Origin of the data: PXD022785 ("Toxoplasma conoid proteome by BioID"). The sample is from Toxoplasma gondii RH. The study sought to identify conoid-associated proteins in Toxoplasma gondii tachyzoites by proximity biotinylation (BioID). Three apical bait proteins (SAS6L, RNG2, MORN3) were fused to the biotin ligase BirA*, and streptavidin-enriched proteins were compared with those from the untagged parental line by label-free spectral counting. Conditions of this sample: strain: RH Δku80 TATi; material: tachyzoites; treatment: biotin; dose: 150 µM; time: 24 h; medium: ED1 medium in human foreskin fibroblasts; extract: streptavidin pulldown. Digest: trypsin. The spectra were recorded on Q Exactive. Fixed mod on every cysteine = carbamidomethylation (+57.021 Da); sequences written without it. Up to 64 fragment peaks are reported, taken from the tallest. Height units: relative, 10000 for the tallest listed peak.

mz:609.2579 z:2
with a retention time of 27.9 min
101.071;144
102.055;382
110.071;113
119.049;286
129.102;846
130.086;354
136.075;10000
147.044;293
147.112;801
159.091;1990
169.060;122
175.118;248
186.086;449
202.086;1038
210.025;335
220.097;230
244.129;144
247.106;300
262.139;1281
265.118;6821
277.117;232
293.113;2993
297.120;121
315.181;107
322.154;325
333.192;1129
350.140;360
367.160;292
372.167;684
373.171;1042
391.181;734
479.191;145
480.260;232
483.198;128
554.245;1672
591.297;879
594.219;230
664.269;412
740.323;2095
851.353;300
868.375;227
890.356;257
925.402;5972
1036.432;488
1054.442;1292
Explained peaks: 147.11 (y1 +K) | 262.14 (y2 +D) | 391.18 (y3 +E) | 554.25 (y4 +Y) | 740.32 (y5 +W) | 868.38 (y6 +Q) | 925.40 (y7 +G) | 1054.44 (y8 +E) | 293.11 (b2 +YE) | 664.27 (b5 +GQW) | 129.10 (y1-H2O) | 130.09 (y1-NH3) | 244.13 (y2-H2O) | 373.17 (y3-H2O) | 851.35 (y6-NH3) | 1036.43 (y8-H2O) | 265.12 (a2) | 186.09 (GQ internal) | 372.17 (GQW internal) | 479.19 (WYE internal) | 594.22 (WYED internal) | 101.07 (imm(Q)) | 102.06 (imm(E)) | 136.08 (imm(Y)) | 159.09 (imm(W))
Leading candidate: YEGQWYEDK (firm, 99%)
PTMs: none; Formula: C56H72N12O19; Precursor mass error: -2.0 ppm; Bond coverage: 8 of 8; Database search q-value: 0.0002; Organism: Toxoplasma gondii